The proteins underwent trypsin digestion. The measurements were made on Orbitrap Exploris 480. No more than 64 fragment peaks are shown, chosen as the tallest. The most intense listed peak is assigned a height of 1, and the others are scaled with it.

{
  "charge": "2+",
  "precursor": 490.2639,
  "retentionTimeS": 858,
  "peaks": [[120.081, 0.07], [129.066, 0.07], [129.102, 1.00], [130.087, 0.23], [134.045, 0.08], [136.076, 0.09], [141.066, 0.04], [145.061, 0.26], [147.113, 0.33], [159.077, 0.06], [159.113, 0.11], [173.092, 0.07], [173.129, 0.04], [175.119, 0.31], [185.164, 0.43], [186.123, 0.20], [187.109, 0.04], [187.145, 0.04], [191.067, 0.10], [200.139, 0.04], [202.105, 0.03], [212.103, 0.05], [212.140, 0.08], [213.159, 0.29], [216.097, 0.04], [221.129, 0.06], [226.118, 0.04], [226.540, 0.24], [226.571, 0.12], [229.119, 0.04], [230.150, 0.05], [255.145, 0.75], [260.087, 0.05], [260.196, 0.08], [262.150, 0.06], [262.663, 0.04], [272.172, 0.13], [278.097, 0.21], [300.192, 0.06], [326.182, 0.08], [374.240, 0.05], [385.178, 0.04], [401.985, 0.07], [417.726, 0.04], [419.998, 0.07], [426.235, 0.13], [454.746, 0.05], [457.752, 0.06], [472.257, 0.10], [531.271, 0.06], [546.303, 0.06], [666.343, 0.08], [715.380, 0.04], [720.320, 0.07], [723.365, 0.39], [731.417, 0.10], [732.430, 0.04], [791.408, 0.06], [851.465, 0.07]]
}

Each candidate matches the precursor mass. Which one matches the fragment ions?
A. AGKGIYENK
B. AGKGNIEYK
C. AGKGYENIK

Option C.

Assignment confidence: 99%
Peak identities: 129.102 is y1-H2O; 723.365 is y6; 147.113 is y1; 130.087 is y1-NH3; 426.235 is y7 2+; 136.076 is imm. Y; 260.196 is y2; 666.343 is y5; 851.465 is y7; 129.066 is b2; 720.320 is b7; 454.746 is y8 2+; 374.240 is y3; 417.726 is y7-NH3 2+